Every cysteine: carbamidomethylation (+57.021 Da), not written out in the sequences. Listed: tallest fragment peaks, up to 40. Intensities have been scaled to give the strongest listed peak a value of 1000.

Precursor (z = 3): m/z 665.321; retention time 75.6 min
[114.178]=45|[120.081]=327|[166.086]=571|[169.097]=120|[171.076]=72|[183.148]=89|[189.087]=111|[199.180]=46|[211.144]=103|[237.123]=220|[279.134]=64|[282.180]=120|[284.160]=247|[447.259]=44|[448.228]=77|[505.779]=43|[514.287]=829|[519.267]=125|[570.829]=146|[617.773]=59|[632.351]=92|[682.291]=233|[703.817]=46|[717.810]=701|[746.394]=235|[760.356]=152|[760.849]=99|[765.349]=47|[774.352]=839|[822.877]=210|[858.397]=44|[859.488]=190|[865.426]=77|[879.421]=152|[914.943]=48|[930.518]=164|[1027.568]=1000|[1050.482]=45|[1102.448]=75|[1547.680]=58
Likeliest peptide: KGETFSCMVGHEALPLAF
Confidence in the match: probable
Explained intensity: 49% | Backbone bonds with an ion: 7 of 17 | Neutral mass: 1992.941 Da | Order not shown by the fragments: K1-H11
Assignments: imm. F at 120.081; y1+ at 166.086; b2-NH3+ at 169.097; internal LP-CO at 183.148; internal LP at 211.144; y2+ at 237.123; internal ALP at 282.180; y4+ at 447.259; b11++ at 617.773; b12++ at 682.291; b13++ at 717.810; b14-H2O++ at 765.349; b14++ at 774.352; b15++ at 822.877; b16++ at 879.421; b17++ at 914.943

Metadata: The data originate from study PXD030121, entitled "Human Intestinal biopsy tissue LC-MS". The sample was obtained from Homo sapiens. Recorded for this sample: material: colon biopsy tissue; clinical group: severe ulcerative colitis; treatment: none (no infliximab history). Protease: trypsin. The fragmentation method was HCD, and the measurements were made on Orbitrap Exploris 480.